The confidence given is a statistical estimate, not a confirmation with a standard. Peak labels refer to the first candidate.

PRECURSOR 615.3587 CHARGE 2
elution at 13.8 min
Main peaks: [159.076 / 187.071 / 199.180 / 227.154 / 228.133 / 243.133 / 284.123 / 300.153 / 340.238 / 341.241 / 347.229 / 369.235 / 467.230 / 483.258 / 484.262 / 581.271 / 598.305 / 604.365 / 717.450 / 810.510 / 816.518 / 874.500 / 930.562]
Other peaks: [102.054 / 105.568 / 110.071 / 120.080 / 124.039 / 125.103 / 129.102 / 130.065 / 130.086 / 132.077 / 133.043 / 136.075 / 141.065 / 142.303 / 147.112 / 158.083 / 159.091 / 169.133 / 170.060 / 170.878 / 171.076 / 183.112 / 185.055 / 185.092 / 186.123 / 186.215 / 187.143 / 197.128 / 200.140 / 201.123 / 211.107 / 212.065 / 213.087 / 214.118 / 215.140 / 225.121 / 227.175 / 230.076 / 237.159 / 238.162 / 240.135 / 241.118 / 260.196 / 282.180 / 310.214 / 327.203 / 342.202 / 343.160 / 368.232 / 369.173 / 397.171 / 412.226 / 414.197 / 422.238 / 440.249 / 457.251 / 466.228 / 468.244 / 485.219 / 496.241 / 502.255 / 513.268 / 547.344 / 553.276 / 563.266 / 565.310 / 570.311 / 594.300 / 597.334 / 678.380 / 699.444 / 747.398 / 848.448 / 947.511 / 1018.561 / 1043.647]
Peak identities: 147.112: y1 | 260.196: y2 | 347.229: y3 | 547.344: y5 | 604.365: y6 | 717.450: y7 | 816.518: y8 | 930.562: y9 | 1043.647: y10 | 187.071: b2 | 300.153: b3 | 414.197: b4 | 513.268: b5 | 129.102: y1-H2O | 130.086: y1-NH3 | 699.444: y7-H2O | 397.171: b4-NH3 | 496.241: b5-NH3 | 159.076: a2 | 327.203: internal LNV | 102.054: imm(E)
Candidate peptides: {"GELNVLGSLSLK": "99%"}
Modifications: none
Molecular formula: C54H96N14O18
Calculated monoisotopic mass: 1228.7027 Da
Error: +0.1 ppm
Intensity explained: 37%
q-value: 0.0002
Precursor neutral mass: 1228.703 Da

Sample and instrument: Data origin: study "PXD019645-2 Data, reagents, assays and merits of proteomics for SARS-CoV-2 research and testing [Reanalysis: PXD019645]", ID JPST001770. The proteins underwent trypsin digestion. Which instrument? Orbitrap Fusion Lumos.